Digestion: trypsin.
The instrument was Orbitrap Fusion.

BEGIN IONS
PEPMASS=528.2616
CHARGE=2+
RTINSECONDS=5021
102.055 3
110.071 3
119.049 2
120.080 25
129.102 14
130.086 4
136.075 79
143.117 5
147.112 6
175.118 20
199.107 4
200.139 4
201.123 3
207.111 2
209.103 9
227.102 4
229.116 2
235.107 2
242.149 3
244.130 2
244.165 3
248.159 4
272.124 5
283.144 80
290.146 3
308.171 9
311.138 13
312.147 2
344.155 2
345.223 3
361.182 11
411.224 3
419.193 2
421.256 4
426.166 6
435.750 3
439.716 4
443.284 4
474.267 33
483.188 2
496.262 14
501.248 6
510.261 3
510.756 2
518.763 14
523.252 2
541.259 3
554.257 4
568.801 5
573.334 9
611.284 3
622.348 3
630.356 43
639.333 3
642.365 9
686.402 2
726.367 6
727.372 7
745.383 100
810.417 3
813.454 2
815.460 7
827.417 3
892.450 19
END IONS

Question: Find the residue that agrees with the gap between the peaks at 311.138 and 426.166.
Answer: The gap is 115.028, which matches aspartate (D), residue mass 115.027.

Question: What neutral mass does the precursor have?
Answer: That works out to 1054.509 Da: (m/z − 1.00728) × 2.

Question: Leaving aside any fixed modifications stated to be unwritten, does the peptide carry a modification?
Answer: None to report.

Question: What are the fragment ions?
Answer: 175.118 = y1 | 290.146 = y2 | 361.182 = y3 | 474.267 = y4 | 573.334 = y5 | 630.356 = y6 | 745.383 = y7 | 892.450 = y8 | 311.138 = b2 | 426.166 = b3 | 483.188 = b4 | 344.155 = y3-NH3 | 727.372 = y7-H2O | 283.144 = a2 | 272.124 = int(DGV) | 419.193 = int(FDGV) | 120.080 = imm F | 136.075 = imm Y

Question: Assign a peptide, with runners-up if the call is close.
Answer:
1. YFDGVIADR | near certain

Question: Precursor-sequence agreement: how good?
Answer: Calculated m/z 528.2615 implies an error of +0.3 ppm.

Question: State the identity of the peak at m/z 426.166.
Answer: At m/z 426.166: b3, corresponding to the first 3 residues (YFD), charge 1+.

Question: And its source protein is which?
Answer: Methionine--tRNA ligase (metG, A0ABV2FWE5, Enterocloster citroniae), residues 373 to 381.